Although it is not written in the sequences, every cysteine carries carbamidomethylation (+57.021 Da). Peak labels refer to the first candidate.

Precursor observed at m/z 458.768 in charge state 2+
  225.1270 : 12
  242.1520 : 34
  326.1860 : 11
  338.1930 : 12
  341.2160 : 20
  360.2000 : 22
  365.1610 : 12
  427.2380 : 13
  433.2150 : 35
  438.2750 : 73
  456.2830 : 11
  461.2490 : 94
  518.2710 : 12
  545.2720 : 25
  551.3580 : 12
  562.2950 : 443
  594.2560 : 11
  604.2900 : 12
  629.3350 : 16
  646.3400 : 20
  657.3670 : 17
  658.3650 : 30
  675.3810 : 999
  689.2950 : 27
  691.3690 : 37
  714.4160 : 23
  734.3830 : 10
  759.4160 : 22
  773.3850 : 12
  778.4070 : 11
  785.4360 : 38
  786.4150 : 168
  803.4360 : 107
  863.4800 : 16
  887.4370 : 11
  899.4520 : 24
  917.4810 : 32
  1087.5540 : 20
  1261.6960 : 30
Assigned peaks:
mz,ion
360.20,y(3)
461.25,y(4)
562.30,y(5)
675.38,y(6)
338.19,y(6)^2+
803.44,y(7)
242.15,b(2)
456.28,b(4)
545.27,y(5)-NH3
657.37,y(6)-H2O
785.44,y(7)-H2O
786.42,y(7)-NH3
225.13,b(2)-NH3
438.28,b(4)-H2O
Peptide: LQITTQGR, probability 0.99
Modified residues: none | Formula: C38H69N13O13 | Matched intensity: 81% | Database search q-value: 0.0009 | Measured neutral mass: 915.521 Da | Order not fixed by the main ion series: Q6-R8

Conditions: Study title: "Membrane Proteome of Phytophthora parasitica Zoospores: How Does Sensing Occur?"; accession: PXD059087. Sample organism: Phytophthora nicotianae. Sample conditions: material: zoospore flagella membrane fraction; time: zoospore stage; medium: V8 liquid medium, then 2% water agar for 7 days, zoospores released in water; extract: membrane-enriched (Mem-PER), SDS-PAGE gel band in-gel tryptic digest. The digest was prepared with trypsin. Data were collected on timsTOF Pro.